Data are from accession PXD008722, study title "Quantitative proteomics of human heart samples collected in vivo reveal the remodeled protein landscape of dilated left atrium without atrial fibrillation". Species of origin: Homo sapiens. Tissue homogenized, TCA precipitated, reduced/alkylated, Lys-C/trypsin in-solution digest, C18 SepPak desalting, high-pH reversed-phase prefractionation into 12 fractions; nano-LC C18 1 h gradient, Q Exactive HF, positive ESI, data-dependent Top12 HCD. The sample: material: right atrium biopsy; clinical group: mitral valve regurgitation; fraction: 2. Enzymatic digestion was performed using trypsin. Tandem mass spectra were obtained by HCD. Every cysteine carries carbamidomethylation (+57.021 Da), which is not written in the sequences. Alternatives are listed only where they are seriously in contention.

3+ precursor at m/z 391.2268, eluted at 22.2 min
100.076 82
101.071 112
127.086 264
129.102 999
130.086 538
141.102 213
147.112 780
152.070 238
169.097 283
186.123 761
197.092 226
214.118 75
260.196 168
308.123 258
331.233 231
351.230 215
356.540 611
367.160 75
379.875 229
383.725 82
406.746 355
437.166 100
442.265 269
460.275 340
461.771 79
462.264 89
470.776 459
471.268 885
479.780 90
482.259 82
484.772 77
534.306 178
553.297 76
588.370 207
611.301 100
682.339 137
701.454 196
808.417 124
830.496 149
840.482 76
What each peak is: {"147.112": "y1 +K", "260.196": "y2 +I", "331.233": "y3 +A", "460.275": "y4 +E", "588.370": "y5 +K", "701.454": "y6 +L", "351.230": "y6(2+)", "830.496": "y7 +E", "479.780": "y8(2+) +Q", "214.118": "b2 +NV", "129.102": "y1-H2O", "130.086": "y1-NH3", "442.265": "y4-H2O", "406.746": "y7-H2O(2+)", "470.776": "y8-H2O(2+)", "471.268": "y8-NH3(2+)", "197.092": "b2-NH3", "186.123": "a2", "101.071": "Imm-Q"}
Suggested sequence: NVQELKEAIK (99%)
Calculated monoisotopic mass: 1170.6608 Da | Precursor error: -1.9 ppm | Matched intensity: 67% | Backbone bonds with an ion: 8 of 9 | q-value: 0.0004 | Organism: Homo sapiens | Neutral mass: 1170.659 Da | Residues the ladder does not order: N1-V2